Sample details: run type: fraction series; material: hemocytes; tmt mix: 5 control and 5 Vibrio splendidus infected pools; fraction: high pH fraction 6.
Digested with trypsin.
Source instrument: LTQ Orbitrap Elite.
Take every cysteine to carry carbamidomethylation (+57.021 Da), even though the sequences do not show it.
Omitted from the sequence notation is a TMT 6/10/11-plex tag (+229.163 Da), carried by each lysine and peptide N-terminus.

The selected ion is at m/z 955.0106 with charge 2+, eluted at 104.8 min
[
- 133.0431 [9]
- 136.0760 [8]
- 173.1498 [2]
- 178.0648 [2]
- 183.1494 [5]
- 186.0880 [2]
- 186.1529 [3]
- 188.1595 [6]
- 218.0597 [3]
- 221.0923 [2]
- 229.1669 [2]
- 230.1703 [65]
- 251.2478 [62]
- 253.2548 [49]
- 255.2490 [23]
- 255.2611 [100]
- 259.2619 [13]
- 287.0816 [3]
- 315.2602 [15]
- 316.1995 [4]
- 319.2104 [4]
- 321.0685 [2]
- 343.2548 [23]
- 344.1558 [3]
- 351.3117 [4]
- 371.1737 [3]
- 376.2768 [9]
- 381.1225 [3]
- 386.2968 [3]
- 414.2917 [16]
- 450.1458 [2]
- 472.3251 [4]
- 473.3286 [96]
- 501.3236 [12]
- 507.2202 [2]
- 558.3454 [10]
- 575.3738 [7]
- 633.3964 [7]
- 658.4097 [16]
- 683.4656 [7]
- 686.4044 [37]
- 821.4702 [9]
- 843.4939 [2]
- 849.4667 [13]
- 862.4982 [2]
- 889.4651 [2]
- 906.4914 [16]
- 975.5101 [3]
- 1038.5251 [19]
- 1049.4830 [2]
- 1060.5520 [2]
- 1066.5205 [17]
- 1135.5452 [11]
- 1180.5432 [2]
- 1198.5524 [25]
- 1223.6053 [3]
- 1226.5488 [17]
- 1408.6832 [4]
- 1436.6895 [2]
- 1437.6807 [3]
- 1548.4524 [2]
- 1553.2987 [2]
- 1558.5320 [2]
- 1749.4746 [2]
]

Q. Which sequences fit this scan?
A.
1. LASGQYGCCPIPK | secure, 99%

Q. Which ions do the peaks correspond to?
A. 473.3286 = y2+ | 230.1703 = cleaved tag | 686.4044 = b5+ | 1198.5524 = a9+ | 343.2548 = b1+ | 1038.5251 = a8+ | 1226.5488 = b9+ | 1066.5205 = b8+ | 414.2917 = b2+ | 658.4097 = a5+ | 906.4914 = b7+ | 315.2602 = a1+ | 849.4667 = b6+ | 501.3236 = b3+ | 558.3454 = b4+ | 133.0431 = immonium C(cam) | 376.2768 = y1+ | 821.4702 = a6+ | 136.0760 = immonium Y | 683.4656 = y4+ | 1408.6832 = y10+ | 371.1737 = internal CPI | 381.1225 = internal YGC | 386.2968 = a2+ | 344.1558 = internal ASGQ | 1223.6053 = y8+ | 1437.6807 = b11+ 13C | 1436.6895 = b11+ | 1060.5520 = y7+ | 843.4939 = y5+ | 889.4651 = b7-NH3+

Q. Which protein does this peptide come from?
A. Granulins domain-containing protein (MGAL_10B073416, A0A8B6EV71), residues 385 to 397; number of other genes with the same peptide: 3.

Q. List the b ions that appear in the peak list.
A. b1, b2, b3, b4, b5, b6, b7, b8, b9 and b11.